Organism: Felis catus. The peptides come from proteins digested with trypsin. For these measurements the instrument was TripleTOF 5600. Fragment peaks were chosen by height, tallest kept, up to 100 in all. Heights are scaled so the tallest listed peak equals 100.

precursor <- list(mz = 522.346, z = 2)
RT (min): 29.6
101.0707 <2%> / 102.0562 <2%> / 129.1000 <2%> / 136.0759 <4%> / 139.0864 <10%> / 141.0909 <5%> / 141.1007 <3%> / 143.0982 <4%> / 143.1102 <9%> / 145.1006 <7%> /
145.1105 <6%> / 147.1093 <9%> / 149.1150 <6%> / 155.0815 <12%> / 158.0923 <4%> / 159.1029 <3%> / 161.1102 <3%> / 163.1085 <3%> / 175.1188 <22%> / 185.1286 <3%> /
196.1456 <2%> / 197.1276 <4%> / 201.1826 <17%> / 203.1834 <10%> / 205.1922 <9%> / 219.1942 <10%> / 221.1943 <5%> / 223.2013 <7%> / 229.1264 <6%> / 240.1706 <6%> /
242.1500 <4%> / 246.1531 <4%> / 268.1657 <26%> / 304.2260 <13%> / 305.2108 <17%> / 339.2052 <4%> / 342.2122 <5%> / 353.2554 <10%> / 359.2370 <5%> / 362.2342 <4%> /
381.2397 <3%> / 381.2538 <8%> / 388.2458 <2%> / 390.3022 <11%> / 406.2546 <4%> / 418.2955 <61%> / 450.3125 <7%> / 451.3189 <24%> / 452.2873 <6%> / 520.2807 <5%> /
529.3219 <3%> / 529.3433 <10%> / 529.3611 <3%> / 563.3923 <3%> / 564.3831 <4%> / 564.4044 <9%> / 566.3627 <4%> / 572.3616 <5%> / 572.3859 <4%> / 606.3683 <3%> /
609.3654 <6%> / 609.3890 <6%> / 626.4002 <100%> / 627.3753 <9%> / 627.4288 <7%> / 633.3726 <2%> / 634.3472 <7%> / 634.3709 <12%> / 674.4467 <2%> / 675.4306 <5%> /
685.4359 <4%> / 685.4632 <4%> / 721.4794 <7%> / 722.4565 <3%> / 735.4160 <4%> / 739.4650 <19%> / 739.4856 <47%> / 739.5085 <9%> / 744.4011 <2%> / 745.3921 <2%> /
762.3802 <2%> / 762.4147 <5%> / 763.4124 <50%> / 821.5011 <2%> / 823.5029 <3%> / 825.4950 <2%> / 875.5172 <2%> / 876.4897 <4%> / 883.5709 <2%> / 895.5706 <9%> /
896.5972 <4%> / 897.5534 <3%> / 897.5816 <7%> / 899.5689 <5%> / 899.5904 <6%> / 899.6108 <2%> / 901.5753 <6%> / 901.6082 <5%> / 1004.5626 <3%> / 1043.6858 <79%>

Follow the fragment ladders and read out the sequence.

With m/z 522.346 and charge 2+, the precursor has a neutral mass of 1042.677 Da.

y ladder as read from the C-terminus, with water plus a proton (19.018) as the base:
y1 175.1188: +156.1010 = R
y2 246.1531: +71.0343 = A
y3 359.2370: +113.0839 = L/I
y5 529.3433: +170.1063 = a gap that may be A + V, or G + L/I (this step gives no order)
y6 626.4002: +97.0569 = P
Whole peptide (MH+) minus the last y ion: 417.28 = L/I with the terminal +304.21

Series: b; read from: N-terminus; start: a proton (1.007):
b1 418.2955: +417.2882 = L/I with the terminal +304.21
b3 572.3616: +154.0661 = a gap that may be G + P (this step gives no order)
b4 685.4632: +113.1016 = L/I
Between the last b ion and the whole peptide (MH+ - H2O): 340.21 = a gap, not read here

Between the cleavages of b 572.3616 and y 529.3433, by the precursor mass: 57.01 = G

Peptide match [iTRAQ8plex]-LPGIIAR; calc. mass 1042.681 Da. Telling L from I takes more than these masses.

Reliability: 0.98
Matched peaks: 158.0923 = y1-17 | 175.1188 = y1 | 229.1264 = y2-17 | 246.1531 = y2 | 268.1657 = internal-PGI | 305.2108 = tag ion | 342.2122 = y3-17 | 359.2370 = y3 | 390.3022 = a1 | 418.2955 = b1 | 452.2873 = internal-PGIIA | 529.3433 = y5 | 572.3616 = b3 | 609.3654 = y6-17 | 626.4002 = y6 | 685.4632 = b4 | 1043.6858 = p